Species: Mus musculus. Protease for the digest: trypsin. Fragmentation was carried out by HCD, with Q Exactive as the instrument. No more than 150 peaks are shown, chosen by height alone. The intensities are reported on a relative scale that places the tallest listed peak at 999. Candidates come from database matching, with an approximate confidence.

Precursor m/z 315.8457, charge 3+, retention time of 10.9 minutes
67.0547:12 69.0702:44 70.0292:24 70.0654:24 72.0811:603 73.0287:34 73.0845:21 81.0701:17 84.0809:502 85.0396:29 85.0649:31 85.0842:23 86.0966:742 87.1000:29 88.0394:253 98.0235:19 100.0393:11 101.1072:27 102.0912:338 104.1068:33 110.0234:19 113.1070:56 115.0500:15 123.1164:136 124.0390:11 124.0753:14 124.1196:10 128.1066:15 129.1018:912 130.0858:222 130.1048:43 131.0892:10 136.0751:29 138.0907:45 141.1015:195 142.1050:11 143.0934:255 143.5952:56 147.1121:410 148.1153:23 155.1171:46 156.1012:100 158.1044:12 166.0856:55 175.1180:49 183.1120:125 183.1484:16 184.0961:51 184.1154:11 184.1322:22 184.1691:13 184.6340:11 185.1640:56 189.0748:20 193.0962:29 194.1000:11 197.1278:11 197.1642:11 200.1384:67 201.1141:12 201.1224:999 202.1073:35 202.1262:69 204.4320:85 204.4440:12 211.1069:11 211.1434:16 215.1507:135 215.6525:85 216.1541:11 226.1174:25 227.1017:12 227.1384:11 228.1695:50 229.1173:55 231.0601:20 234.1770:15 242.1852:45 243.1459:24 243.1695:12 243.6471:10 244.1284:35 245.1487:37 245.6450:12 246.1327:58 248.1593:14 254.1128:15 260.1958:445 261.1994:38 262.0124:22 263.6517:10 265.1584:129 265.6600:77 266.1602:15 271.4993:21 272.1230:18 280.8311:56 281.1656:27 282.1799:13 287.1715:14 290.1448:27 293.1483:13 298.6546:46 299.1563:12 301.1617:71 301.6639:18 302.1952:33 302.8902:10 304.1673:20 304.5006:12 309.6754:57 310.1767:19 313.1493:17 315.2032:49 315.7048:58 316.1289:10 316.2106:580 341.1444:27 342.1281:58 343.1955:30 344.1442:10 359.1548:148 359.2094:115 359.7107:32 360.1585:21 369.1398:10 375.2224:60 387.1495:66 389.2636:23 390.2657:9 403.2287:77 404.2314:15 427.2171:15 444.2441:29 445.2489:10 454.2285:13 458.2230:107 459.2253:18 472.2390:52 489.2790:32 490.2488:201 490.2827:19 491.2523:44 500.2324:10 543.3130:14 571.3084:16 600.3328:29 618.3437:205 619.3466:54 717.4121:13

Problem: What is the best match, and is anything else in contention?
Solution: DLVKDDIK
Assignment confidence: almost certain, 99%

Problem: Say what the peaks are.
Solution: a2 (201.1224), y1-H2O (129.1018), Imm-L/I (86.0966), Imm-V (72.0811), Imm-K-NH3 (84.0809), y2 (260.1958), y1 (147.1121), a1 (88.0394), y1-NH3 (130.0858), y5 (618.3437), y4 (490.2488), int. KDD (359.1548), y6²⁺ (359.2094), int. VKDD (458.2230), y5-NH3²⁺ (301.1617), a2 13C (202.1262), y3 (375.2224), y5²⁺ (309.6754), b2 (229.1173), y5 13C (619.3466), y4-H2O (472.2390), int. VK (228.1695), y2-H2O (242.1852), y4 13C (491.2523), y1-H2O 13C (130.1048), y2 13C (261.1994), int. KD (244.1284), y6²⁺ 13C (359.7107), int. VKD (343.1955), y5-H2O (600.3328), Imm-L/I 13C (87.1000), Imm-K (101.1072), Imm-K-NH3 13C (85.0842), y1 13C (148.1153), Imm-V 13C (73.0845), int. KDD 13C (360.1585), int. DD (231.0601), y5²⁺ 13C (310.1767), y5-NH3²⁺ 13C (301.6639), int. VKDD 13C (459.2253), b5 (571.3084), a5 (543.3130), y6 (717.4121), y2-NH3 (243.1695), b2-H2O (211.1069), y1-NH3 13C (131.0892), int. DDI (344.1442)

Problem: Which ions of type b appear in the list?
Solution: b2 and b5.